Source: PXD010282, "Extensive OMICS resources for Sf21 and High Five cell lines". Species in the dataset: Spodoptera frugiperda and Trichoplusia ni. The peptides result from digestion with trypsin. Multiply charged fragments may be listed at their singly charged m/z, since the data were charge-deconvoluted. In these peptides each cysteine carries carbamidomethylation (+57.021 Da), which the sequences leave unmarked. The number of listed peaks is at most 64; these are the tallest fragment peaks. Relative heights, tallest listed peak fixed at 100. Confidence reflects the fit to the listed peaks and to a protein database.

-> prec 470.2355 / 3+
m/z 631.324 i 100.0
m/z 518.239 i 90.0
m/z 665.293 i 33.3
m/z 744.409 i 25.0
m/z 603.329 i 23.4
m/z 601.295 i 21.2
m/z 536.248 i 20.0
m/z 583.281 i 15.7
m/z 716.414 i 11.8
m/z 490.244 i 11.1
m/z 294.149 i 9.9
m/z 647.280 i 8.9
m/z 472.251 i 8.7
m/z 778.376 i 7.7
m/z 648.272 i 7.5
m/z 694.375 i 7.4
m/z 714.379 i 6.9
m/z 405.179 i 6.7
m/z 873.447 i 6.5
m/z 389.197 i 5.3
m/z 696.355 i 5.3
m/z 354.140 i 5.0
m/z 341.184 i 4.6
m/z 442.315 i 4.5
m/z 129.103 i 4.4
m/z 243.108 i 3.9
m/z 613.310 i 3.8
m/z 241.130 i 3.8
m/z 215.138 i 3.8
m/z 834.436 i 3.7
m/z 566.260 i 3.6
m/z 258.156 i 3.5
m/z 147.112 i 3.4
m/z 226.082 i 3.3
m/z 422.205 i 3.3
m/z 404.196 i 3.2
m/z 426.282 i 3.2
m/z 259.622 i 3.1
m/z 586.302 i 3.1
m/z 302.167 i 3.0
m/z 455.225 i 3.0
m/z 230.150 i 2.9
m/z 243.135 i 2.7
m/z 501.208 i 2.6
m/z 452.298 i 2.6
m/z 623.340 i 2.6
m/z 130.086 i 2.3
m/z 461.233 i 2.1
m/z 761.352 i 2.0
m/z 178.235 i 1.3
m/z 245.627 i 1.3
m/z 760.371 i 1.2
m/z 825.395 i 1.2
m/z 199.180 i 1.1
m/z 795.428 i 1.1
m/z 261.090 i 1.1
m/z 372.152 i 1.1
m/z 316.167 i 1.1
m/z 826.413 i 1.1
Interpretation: TRMELLENQM(ox)K (0.99)
Modified residues: oxidation on M10 | Molecular formula: C57H101N17O20S2 | Monoisotopic mass: 1407.6850 Da | Error: -0.2 ppm | Bonds covered: 9 of 10 | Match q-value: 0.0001 | Measured neutral mass: 1407.685 Da
Peak identities:
mz,ion
129.103,y1-H2O
130.086,y1-NH3
147.112,y1
215.138,internal-EL-CO
230.150,y2-CH4SO
241.130,b2-NH3
243.108,internal-NQ
243.135,internal-EL
258.156,b2
259.622,b4^2+
261.090,internal-ME
294.149,y2
316.167,b5^2+
354.140,internal-ENQ-H2O
372.152,internal-ENQ
389.197,b3
404.196,y3-H2O
405.179,y3-NH3
422.205,y3
472.251,y4-CH4SO
490.244,a4
501.208,b4-NH3
518.239,b4
536.248,y4
601.295,y5-CH4SO
603.329,a5
613.310,b5-H2O
631.324,b5
647.280,y5-H2O
648.272,y5-NH3
665.293,y5
714.379,y6-CH4SO
716.414,a6
744.409,b6
760.371,y6-H2O
761.352,y6-NH3
778.376,y6
873.447,b7